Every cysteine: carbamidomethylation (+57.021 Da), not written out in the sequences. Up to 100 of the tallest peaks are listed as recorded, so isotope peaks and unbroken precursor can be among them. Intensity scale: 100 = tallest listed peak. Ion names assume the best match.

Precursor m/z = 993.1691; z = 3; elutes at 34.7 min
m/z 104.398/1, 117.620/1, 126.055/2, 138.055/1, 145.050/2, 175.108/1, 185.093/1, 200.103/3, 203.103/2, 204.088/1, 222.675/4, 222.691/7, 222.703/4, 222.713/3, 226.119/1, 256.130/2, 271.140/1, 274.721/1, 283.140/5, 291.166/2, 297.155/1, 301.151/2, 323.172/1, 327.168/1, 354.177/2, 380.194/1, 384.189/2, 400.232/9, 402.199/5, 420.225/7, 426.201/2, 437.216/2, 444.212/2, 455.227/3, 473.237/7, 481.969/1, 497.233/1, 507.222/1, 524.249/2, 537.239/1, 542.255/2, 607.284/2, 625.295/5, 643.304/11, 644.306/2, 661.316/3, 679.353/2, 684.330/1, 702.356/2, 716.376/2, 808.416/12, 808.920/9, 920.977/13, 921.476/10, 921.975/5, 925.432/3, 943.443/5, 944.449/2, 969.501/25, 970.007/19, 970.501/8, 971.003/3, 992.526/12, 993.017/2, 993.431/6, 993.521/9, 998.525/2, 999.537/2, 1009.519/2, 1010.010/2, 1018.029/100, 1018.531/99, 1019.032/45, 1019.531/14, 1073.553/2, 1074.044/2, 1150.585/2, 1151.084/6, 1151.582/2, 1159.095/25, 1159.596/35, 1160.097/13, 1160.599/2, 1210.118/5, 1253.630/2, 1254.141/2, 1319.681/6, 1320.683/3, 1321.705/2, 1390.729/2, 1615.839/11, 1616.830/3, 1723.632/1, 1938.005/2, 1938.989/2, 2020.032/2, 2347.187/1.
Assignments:
400.23 → y_3
1319.68 → y_13
1390.73 → y_14
1615.84 → y_16
808.42 → y_16^2
920.98 → y_18^2
1938.01 → y_19
969.50 → y_19^2
1018.03 → y_20^2
1159.10 → y_23^2
203.10 → b_2
402.20 → b_4
473.24 → b_5
661.32 → b_7
943.44 → b_10
420.23 → y_8-NH3^2
1009.52 → y_20-NH3^2
1073.55 → y_21-NH3^2
1150.59 → y_23-NH3^2
185.09 → b_2-H2O
256.13 → b_3-H2O
384.19 → b_4-H2O
455.23 → b_5-H2O
542.26 → b_6-H2O
643.30 → b_7-H2O
925.43 → b_10-H2O
175.11 → a_2
200.10 → int(AQ)
226.12 → int(QP)
271.14 → int(AQA)
283.14 → int(PGQ)
297.16 → int(PQA)
301.15 → int(TAQ)
323.17 → int(QPP)
354.18 → int(QPQ)
380.19 → int(PGQP)
644.31 → b_7-H2O+i
808.92 → y_16^2+i
921.48 → y_18^2+i
921.98 → y_18^2+2i
944.45 → b_10+i
970.01 → y_19^2+i
970.50 → y_19^2+2i
971.00 → y_19^2+3i
1018.53 → y_20^2+i
1019.03 → y_20^2+2i
1019.53 → y_20^2+3i
1159.60 → y_23^2+i
1160.10 → y_23^2+2i
1160.60 → y_23^2+3i
1320.68 → y_13+i
1616.83 → y_16+i
Peptide call: TTAQASTPGQPPPQPQAPSHAAGQSALPQR (0.90)
Modified residues: none
Error: +1.8 ppm
Bonds covered: 11 of 29
Protein: E1A-binding protein p400 (EP400, Q96L91)
Position in protein: 1558-1587
Protein's organism: Homo sapiens
Precursor neutral mass: 2976.485 Da
Order not shown by the fragments: A3-Q4, S6-T7, P8-Q10, P13-Q14, P15-Q16, P18-L27, P28-R30

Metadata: The origin of the sample is Homo sapiens. The sample: material: bladder tissue; method: LC-MS/MS, Q Exactive HF. The fragmentation method was HCD.